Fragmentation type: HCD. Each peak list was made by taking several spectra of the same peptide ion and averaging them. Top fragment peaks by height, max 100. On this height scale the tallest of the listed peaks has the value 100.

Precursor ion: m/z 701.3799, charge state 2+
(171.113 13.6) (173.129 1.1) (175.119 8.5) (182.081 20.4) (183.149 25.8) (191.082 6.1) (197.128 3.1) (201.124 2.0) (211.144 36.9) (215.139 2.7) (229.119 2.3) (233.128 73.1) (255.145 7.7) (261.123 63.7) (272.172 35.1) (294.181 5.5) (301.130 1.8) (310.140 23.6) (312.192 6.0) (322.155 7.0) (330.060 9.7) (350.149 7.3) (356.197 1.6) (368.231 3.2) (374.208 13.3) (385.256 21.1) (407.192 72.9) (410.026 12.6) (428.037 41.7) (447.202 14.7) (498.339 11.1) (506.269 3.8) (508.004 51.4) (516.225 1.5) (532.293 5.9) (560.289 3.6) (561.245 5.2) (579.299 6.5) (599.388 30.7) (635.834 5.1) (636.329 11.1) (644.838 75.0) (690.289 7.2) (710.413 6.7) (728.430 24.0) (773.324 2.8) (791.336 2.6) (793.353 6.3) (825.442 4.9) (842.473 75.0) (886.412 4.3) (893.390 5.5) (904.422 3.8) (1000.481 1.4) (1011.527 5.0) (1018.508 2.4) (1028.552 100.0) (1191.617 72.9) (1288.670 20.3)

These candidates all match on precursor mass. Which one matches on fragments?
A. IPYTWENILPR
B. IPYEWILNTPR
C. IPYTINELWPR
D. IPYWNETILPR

Option D, IPYWNETILPR. Looking at matched b and y ions, we get 11 for A, 8 for B, 8 for C and 15 for D.

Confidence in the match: very strong
Peaks accounted for: 175.12 -> y1, 183.15 -> a2, 197.13 -> int(TI-H2O), 211.14 -> b2, 215.14 -> int(TI), 233.13 -> int(PY-CO), 255.15 -> y2-NH3, 261.12 -> int(PY), 272.17 -> y2, 301.13 -> int(WN), 322.16 -> int(YW-CO), 350.15 -> int(YW), 356.20 -> b3-H2O, 368.23 -> y3-NH3, 374.21 -> b3, 385.26 -> y3, 447.20 -> int(PYW), 498.34 -> y4, 506.27 -> y8-NH3++, 532.29 -> a4, 560.29 -> b4, 561.25 -> int(PYWN), 599.39 -> y5, 635.83 -> y10-H2O++, 636.33 -> y10-NH3++, 644.84 -> y10++, 690.29 -> int(PYWNE), 710.41 -> y6-H2O, 728.43 -> y6, 791.34 -> int(PYWNET), 825.44 -> y7-NH3, 842.47 -> y7, 886.41 -> b7-H2O, 904.42 -> b7, 1000.48 -> b8-NH3, 1011.53 -> y8-NH3, 1028.55 -> y8, 1191.62 -> y9, 1288.67 -> y10